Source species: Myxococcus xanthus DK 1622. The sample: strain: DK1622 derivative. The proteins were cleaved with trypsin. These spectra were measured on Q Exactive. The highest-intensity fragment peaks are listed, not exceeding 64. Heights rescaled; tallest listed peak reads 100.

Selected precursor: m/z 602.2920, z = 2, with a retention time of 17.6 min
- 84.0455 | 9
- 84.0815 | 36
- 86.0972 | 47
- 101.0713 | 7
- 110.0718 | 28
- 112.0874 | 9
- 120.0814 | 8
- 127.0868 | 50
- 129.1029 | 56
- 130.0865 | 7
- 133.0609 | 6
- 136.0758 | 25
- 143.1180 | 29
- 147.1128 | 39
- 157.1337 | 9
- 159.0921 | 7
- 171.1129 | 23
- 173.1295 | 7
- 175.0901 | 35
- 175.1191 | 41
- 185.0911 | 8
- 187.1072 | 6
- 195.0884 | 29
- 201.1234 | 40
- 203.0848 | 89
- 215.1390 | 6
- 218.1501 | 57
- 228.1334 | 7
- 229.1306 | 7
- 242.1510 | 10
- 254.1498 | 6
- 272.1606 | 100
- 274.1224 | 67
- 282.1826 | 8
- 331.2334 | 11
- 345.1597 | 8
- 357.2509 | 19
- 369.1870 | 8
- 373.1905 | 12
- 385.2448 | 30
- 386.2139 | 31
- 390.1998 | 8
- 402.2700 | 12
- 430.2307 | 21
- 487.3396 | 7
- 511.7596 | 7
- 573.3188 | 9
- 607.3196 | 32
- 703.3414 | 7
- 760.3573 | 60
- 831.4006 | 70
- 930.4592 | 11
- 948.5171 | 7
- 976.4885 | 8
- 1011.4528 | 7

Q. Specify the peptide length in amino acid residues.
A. A total of 13 residues.

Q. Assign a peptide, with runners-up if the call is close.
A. AMAVAGSTEPGGR
Confidence in the match: 0.99

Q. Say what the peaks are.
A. 175.1191 = y1, 386.2139 = y4, 703.3414 = y7, 760.3573 = y8, 831.4006 = y9, 930.4592 = y10, 203.0848 = b2, 274.1224 = b3, 373.1905 = b4, 369.1870 = y4-NH3, 1011.4528 = b12-H2O, 175.0901 = a2, 228.1334 = internal-VAG, 242.1510 = internal-AVA, 84.0455 = imm. E-H2O, 112.0874 = imm. R-NH3